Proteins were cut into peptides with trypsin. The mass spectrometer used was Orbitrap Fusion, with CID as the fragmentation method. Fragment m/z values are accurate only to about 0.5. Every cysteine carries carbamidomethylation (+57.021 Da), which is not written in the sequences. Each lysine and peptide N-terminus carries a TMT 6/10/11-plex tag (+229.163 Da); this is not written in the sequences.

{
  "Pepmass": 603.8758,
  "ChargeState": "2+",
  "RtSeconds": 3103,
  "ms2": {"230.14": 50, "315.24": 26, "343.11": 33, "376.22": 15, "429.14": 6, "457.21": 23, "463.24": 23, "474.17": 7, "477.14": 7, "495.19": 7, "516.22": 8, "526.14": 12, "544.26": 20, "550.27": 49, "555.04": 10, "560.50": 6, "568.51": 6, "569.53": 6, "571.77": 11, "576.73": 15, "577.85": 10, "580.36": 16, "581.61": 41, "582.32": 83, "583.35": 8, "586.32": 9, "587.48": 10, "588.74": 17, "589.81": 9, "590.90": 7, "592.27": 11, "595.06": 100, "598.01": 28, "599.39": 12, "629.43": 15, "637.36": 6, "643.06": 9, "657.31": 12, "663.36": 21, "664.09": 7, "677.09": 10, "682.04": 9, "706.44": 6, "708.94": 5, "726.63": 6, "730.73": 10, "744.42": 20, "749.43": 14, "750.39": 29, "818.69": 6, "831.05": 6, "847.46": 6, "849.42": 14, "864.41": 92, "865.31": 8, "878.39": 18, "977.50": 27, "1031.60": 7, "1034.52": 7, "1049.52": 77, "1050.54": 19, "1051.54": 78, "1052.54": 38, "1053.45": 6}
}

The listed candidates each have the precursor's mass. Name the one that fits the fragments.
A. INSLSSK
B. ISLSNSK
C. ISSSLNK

A = INSLSSK. Matches among the b and y ions: 12 for A, 8 for B and 4 for C.

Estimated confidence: 0.99
Marked peaks: a1 315.24, b1 343.11, y1 376.22, a2 429.14, b2 457.21, y2 463.24, a3 516.22, b3 544.26, y3 550.27, parent-H2O^2 595.06, b4 657.31, y4 663.36, b5 744.42, y5 750.39, y6-NH3 847.46, y6 864.41, y6 iso1 865.31